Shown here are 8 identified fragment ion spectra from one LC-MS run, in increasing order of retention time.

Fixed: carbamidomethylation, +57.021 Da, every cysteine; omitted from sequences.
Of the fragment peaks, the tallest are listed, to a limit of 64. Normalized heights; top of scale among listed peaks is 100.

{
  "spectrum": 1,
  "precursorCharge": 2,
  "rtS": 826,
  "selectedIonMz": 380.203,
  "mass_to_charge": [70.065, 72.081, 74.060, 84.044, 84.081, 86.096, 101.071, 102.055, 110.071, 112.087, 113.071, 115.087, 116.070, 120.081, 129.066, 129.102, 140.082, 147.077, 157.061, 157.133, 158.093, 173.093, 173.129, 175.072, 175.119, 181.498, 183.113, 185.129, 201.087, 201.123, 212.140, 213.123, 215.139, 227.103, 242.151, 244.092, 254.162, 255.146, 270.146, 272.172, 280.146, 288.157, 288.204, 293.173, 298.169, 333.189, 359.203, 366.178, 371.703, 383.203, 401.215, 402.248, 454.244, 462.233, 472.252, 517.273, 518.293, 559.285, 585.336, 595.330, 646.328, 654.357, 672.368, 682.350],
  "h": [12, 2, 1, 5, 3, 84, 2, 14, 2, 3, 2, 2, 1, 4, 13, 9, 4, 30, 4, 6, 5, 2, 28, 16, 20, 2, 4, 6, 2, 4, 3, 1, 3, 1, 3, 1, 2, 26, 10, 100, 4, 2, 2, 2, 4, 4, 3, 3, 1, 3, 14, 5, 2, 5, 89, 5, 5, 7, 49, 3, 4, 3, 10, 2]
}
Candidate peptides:
1) SSLAEPR	high
Modifications: none
Chemical formula: C31H54N10O12
Calculated monoisotopic mass: 758.3923 Da
Explained intensity: 83%
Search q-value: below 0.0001
Peak identities:
* 70.065 = immonium P
* 84.044 = immonium E-H2O
* 86.096 = immonium L/I
* 102.055 = immonium E
* 112.087 = immonium R-NH3
* 147.077 = a2
* 157.061 = b2-H2O
* 157.133 = internal LA-CO
* 158.093 = y1-NH3
* 173.093 = internal AE-CO
* 173.129 = internal SL-CO
* 175.072 = b2
* 175.119 = y1
* 183.113 = internal SL-H2O
* 185.129 = internal LA
* 201.087 = internal AE
* 201.123 = internal SL
* 227.103 = internal EP
* 254.162 = y2-H2O
* 255.146 = y2-NH3
* 270.146 = b3-H2O
* 272.172 = y2
* 288.157 = b3
* 293.173 = y5 2+
* 383.203 = y3-H2O
* 401.215 = y3
* 454.244 = y4-H2O
* 472.252 = y4
* 585.336 = y5
* 654.357 = y6-H2O
* 672.368 = y6

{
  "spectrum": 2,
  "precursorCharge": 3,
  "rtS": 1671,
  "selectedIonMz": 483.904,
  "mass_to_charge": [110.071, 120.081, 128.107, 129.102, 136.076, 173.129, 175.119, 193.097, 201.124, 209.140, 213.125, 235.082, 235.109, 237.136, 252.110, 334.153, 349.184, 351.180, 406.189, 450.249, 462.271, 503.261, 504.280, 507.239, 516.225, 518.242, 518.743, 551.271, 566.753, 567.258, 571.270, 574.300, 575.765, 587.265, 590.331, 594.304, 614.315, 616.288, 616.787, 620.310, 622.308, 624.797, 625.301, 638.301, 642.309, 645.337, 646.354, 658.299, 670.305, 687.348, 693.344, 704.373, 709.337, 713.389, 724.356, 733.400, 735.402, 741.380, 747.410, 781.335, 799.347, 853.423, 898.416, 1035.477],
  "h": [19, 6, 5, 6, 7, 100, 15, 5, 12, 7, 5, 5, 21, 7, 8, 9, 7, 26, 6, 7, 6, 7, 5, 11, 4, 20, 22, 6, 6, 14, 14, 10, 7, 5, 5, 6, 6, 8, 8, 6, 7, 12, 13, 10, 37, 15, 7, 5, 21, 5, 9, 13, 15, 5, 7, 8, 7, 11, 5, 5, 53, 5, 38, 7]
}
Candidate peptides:
1) RDPMAAVAASM(+15.99)ASR	fairly high
Modifications: oxidation on M11
Chemical formula: C57H100N20O20S2
Calculated monoisotopic mass: 1448.6864 Da
Explained intensity: 24%
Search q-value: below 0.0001
Peak identities:
* 175.119 = y1
* 351.180 = b3-H2O
* 503.261 = y5-CH4SO
* 567.258 = y5
* 571.270 = b5
* 574.300 = y6-CH4SO
* 614.315 = a6
* 638.301 = y6
* 642.309 = b6
* 645.337 = y7-CH4SO
* 709.337 = y7
* 724.356 = b7-NH3
* 741.380 = b7
Another precursor seems to contribute: SIVNHVEYTCAR/3 at m/z 483.57, with b2 201.124, y3 406.189, y4 507.239, y5 670.305, y6 799.347, y7 898.416, y8 1035.477

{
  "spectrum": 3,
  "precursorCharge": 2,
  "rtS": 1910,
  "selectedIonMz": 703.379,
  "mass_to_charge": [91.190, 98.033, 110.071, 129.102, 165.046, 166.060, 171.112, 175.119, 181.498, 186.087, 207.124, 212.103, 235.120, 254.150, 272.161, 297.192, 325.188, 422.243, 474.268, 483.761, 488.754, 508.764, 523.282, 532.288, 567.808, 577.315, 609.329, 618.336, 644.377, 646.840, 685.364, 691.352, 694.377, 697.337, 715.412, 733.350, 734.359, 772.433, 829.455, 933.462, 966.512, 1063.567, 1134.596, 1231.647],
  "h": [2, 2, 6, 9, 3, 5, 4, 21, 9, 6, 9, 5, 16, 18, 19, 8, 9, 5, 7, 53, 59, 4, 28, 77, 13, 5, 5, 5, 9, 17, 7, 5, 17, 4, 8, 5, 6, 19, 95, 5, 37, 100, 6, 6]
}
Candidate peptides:
1) LGTAPHGGAGIGLER	high
Modifications: none
Chemical formula: C60H100N20O19
Calculated monoisotopic mass: 1404.7474 Da
Explained intensity: 83%
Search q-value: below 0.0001
Peak identities:
* 110.071 = immonium H
* 171.112 = b2
* 175.119 = y1
* 186.087 = internal GGA
* 207.124 = internal PH-CO
* 235.120 = internal PH
* 254.150 = b3-H2O
* 272.161 = b3
* 325.188 = b4-H2O
* 422.243 = b5-H2O
* 474.268 = y4
* 483.761 = y10 2+
* 523.282 = y11-H2O 2+
* 532.288 = y11 2+
* 567.808 = y12 2+
* 577.315 = b6
* 609.329 = y13-H2O 2+
* 618.336 = y13 2+
* 644.377 = y6
* 646.840 = y14 2+
* 691.352 = b8
* 694.377 = precursor-H2O 2+
* 715.412 = y7
* 772.433 = y8
* 829.455 = y9
* 966.512 = y10
* 1063.567 = y11
* 1134.596 = y12
* 1231.647 = b14

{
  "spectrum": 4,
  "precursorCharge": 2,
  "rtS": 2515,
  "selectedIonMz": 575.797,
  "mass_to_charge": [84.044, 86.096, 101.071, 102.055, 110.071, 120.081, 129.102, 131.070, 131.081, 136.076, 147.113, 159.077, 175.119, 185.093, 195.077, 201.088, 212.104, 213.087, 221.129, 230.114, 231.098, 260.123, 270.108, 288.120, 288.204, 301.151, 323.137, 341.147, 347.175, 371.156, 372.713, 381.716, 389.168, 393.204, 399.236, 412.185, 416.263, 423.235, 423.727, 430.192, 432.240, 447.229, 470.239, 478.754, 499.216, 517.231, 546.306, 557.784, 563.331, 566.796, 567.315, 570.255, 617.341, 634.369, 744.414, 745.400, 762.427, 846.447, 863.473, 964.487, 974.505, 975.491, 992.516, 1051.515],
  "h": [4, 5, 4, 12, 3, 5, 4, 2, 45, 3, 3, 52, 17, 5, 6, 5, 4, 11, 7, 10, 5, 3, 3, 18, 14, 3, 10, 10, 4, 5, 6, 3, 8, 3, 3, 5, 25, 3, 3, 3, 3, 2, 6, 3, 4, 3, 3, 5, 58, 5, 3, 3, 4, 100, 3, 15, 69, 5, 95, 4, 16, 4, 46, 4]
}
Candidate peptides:
1) SAETQAFQLR	high
Modifications: none
Chemical formula: C49H79N15O17
Calculated monoisotopic mass: 1149.5778 Da
Explained intensity: 88%
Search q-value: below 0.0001
Peak identities:
* 84.044 = immonium E-H2O
* 86.096 = immonium L/I
* 101.071 = immonium Q
* 102.055 = immonium E
* 120.081 = immonium F
* 131.081 = a2
* 159.077 = b2
* 175.119 = y1
* 201.088 = internal AE
* 212.104 = internal TQ-H2O
* 213.087 = internal ET-H2O
* 230.114 = internal TQ
* 231.098 = internal ET
* 260.123 = a3
* 270.108 = b3-H2O
* 288.120 = b3
* 288.204 = y2
* 301.151 = internal TQA
* 347.175 = internal QAF
* 371.156 = b4-H2O
* 381.716 = y6 2+
* 389.168 = b4
* 399.236 = y3-NH3
* 416.263 = y3
* 423.235 = y7-H2O 2+
* 423.727 = y7-NH3 2+
* 430.192 = internal AETQ
* 432.240 = y7 2+
* 499.216 = b5-H2O
* 517.231 = b5
* 546.306 = y4-NH3
* 563.331 = y4
* 566.796 = precursor-H2O 2+
* 570.255 = b6-H2O
* 617.341 = y5-NH3
* 634.369 = y5
* 745.400 = y6-NH3
* 762.427 = y6
* 846.447 = y7-NH3
* 863.473 = y7
* 974.505 = y8-H2O
* 975.491 = y8-NH3
* 992.516 = y8

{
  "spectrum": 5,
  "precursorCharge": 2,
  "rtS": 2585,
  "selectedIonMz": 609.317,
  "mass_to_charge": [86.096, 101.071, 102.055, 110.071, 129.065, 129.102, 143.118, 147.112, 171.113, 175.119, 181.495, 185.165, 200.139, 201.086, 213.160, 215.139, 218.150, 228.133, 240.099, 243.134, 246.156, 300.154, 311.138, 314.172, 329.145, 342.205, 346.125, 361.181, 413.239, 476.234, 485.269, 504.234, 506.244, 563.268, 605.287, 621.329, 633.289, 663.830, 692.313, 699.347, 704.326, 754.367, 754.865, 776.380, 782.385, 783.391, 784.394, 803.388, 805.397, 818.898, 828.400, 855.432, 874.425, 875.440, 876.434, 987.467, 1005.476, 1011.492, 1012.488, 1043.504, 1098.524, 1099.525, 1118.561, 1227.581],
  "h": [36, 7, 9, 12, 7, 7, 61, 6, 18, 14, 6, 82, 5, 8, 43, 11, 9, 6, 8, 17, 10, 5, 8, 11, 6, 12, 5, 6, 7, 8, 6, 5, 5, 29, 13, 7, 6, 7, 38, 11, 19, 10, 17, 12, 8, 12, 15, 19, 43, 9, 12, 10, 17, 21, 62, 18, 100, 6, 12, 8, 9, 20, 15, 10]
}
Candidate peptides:
1) VLEALESEEAK	high
Modifications: none
Chemical formula: C52H88N12O21
Calculated monoisotopic mass: 1216.6187 Da
Explained intensity: 55%
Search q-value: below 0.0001
Peak identities:
* 86.096 = immonium L/I
* 102.055 = immonium E
* 129.102 = y1-H2O
* 147.112 = y1
* 185.165 = a2
* 200.139 = y2-H2O
* 201.086 = internal EA
* 213.160 = b2
* 215.139 = internal LE-CO
* 218.150 = y2
* 243.134 = internal LE
* 314.172 = internal LEA
* 342.205 = b3
* 346.125 = internal ESE
* 413.239 = b4
* 476.234 = y4
* 563.268 = y5
* 692.313 = y6
* 805.397 = y7
* 876.434 = y8
* 987.467 = y9-H2O
* 1005.476 = y9
* 1118.561 = y10

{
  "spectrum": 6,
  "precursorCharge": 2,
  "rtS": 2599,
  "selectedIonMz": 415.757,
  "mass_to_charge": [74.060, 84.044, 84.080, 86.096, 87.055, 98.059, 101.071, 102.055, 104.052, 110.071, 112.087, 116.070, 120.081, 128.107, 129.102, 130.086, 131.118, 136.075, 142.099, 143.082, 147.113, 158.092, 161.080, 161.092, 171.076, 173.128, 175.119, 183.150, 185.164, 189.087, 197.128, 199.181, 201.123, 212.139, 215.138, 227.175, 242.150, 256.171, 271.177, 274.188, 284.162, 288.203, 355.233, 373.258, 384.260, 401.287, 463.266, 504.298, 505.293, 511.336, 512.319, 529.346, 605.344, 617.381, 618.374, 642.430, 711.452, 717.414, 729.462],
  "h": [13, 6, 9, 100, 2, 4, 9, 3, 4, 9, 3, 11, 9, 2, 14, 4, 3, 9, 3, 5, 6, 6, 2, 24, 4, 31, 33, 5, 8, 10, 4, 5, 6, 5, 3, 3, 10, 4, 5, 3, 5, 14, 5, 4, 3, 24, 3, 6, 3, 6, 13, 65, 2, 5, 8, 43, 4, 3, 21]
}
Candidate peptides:
1) TSIQLLR	high
Modifications: none
Chemical formula: C36H67N11O11
Calculated monoisotopic mass: 829.5022 Da
Explained intensity: 74%
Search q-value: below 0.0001
Peak identities:
* 74.060 = a1
* 84.044 = immonium Q-NH3
* 86.096 = immonium L/I
* 101.071 = immonium Q
* 112.087 = immonium R-NH3
* 158.092 = y1-NH3
* 161.092 = a2
* 171.076 = b2-H2O
* 173.128 = internal SI-CO
* 175.119 = y1
* 189.087 = b2
* 199.181 = internal LL-CO
* 201.123 = internal SI
* 227.175 = internal LL
* 242.150 = internal IQ
* 271.177 = y2-NH3
* 284.162 = b3-H2O
* 288.203 = y2
* 355.233 = internal IQL
* 384.260 = y3-NH3
* 401.287 = y3
* 511.336 = y4-H2O
* 512.319 = y4-NH3
* 529.346 = y4
* 642.430 = y5
* 711.452 = y6-H2O
* 729.462 = y6

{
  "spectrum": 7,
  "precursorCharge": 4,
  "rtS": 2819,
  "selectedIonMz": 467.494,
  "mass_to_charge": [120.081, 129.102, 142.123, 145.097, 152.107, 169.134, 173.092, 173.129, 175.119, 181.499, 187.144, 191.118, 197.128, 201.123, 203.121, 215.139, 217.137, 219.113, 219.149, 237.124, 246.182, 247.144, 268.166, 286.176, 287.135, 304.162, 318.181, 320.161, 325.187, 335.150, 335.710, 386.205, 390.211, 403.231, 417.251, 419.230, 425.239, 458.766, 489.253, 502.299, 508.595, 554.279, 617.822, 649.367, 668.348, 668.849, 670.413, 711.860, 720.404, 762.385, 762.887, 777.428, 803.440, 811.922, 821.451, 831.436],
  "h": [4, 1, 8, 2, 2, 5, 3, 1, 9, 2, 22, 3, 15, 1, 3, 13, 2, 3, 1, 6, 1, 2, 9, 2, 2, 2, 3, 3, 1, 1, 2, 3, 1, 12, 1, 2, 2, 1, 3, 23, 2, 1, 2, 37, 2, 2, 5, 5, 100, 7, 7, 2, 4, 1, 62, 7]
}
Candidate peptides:
1) LMVTSTKEPIRFECR	fairly high
Modifications: only the fixed ones
Chemical formula: C80H135N23O24S2
Calculated monoisotopic mass: 1865.9492 Da
Explained intensity: 11%
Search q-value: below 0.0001
Peak identities:
* 120.081 = immonium F
* 175.119 = y1
* 217.137 = a2
* 335.150 = y2
* 489.253 = y7 2+
* 508.595 = y12 3+
* 617.822 = y9 2+
* 668.348 = y10 2+
* 668.849 = y10 2+ 13C
* 711.860 = y11 2+
* 762.385 = y12 2+
* 762.887 = y12 2+ 13C
* 811.922 = y13 2+

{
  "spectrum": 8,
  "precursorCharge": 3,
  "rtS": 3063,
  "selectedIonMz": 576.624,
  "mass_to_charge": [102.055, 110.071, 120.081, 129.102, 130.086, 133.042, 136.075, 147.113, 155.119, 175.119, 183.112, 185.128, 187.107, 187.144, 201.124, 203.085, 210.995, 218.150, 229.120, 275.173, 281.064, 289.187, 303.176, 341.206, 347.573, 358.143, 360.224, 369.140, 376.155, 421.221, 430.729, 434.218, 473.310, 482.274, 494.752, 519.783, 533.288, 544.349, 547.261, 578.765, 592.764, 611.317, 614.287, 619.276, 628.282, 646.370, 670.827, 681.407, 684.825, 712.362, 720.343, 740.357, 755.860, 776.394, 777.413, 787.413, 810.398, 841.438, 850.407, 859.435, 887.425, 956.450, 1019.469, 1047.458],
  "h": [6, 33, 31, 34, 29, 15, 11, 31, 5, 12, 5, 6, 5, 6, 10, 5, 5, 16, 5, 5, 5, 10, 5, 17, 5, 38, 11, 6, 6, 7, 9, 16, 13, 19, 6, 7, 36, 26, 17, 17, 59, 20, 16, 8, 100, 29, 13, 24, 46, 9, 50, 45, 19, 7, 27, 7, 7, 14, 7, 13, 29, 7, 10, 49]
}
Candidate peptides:
1) RLPDEEFCHAIAAAK	high
Modifications: only the fixed ones
Chemical formula: C75H118N22O23S
Calculated monoisotopic mass: 1726.8461 Da
Explained intensity: 71%
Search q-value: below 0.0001
Peak identities:
* 102.055 = immonium E
* 110.071 = immonium H
* 120.081 = immonium F
* 129.102 = y1-H2O
* 130.086 = y1-NH3
* 133.042 = immonium C(cam)
* 147.113 = y1
* 175.119 = b3-H2O 2+
* 185.128 = internal AI
* 201.124 = y2-NH3
* 218.150 = y2
* 289.187 = y3
* 341.206 = y7 2+
* 360.224 = y4
* 421.221 = y8 2+
* 473.310 = y5
* 482.274 = b4
* 494.752 = y9 2+
* 544.349 = y6
* 592.764 = b9 2+
* 611.317 = b5
* 619.276 = b10-H2O 2+
* 628.282 = b10 2+
* 681.407 = y7
* 684.825 = b11 2+
* 712.362 = a6
* 720.343 = b12 2+
* 740.357 = b6
* 755.860 = b13 2+
* 841.438 = y8
* 859.435 = a7
* 887.425 = b7
* 1019.469 = a8
* 1047.458 = b8

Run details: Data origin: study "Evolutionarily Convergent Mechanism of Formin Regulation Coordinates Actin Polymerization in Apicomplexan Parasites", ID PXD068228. The material is from Toxoplasma gondii ME49. Digestion protease: trypsin. The instrument in this experiment was Orbitrap Eclipse.